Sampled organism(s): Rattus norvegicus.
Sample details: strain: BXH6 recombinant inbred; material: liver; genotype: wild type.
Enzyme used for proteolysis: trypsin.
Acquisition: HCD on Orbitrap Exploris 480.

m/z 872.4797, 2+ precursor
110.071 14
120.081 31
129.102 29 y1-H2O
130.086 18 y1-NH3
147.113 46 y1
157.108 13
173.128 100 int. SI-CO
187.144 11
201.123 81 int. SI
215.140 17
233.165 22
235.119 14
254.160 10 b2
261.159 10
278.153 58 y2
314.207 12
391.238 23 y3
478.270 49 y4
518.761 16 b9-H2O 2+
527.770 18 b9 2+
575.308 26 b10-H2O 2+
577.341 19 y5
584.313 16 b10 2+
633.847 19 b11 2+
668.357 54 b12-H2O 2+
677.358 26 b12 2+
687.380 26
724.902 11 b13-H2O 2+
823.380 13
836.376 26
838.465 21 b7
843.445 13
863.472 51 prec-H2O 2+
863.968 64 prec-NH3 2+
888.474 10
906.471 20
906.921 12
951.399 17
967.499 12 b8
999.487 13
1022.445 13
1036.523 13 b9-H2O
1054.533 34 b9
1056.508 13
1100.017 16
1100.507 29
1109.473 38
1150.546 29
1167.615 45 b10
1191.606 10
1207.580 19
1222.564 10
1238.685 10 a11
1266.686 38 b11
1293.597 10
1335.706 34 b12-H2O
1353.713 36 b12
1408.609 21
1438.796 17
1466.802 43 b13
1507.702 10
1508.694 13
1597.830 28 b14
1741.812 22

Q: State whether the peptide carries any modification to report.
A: No.

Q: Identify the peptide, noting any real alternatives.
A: RPWIIGDESIVSLMK [0.99]

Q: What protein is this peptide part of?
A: Kynureninase (Kynu, P70712), residues 107 to 121.

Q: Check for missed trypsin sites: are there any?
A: Missed sites: 0.

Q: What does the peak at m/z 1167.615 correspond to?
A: For m/z 1167.615, the assignment is b10: the first 10 residues (RPWIIGDESI), charge 1+.

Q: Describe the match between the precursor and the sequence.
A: The calculated m/z equals 872.4767; accordingly, the error equals +3.4 ppm.